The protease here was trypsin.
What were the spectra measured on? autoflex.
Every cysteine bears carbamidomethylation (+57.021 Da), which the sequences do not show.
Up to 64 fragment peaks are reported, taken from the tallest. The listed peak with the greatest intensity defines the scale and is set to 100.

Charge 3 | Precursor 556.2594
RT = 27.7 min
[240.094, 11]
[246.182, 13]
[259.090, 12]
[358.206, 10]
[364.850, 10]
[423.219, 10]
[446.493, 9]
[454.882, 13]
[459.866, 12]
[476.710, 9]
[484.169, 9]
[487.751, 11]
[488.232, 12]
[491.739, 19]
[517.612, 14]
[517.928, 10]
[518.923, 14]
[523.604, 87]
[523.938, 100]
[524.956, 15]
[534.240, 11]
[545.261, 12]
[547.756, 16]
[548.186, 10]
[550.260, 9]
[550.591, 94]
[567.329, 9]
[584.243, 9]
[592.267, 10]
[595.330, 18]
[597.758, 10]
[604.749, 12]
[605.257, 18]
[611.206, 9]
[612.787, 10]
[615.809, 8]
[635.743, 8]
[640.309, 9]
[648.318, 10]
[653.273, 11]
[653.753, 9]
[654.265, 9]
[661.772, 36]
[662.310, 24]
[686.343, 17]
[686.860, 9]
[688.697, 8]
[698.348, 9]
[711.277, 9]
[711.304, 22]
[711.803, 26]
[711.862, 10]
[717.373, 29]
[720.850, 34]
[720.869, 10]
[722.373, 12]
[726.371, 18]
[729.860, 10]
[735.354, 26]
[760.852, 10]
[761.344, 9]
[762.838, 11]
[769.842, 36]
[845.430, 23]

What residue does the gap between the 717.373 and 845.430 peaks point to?
Delta = 128.057; match: glutamine (Q) (residue mass 128.059).

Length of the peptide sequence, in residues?
Length: 13 residues.

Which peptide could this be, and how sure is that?
KS(+79.97)FLHEQEENVVK (very high)

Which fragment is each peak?
y(2)	246.182
y(6)	717.373
y(7)	845.430
y(7)(2+)	423.219
y(11)(2+)	686.343
y(12)(2+)	769.842
b(9)(2+)	604.749
b(10)(2+)	661.772
b(11)(2+)	711.304
y(9)-17(2+)	547.756
y(12)-98(2+)	720.850
b(5)-98	595.330
b(10)-98(2+)	612.787
b(11)-98(2+)	662.310
parent-98(3+)	523.604
parent-18(3+)	550.260
parent-17(3+)	550.591
int(EE)	259.090
parent-98(3+) 13C	523.938
b(11)(2+) 13C	711.803

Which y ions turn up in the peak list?
y2, y6, y7, y11 and y12.

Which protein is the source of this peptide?
Ras GTPase-activating-like protein IQGAP2 (IQGAP2, Q13576), residues 684 to 696.

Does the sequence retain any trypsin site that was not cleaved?
The chain stayed uncut after K1, which makes 1.

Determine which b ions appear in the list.
b9, b10 and b11.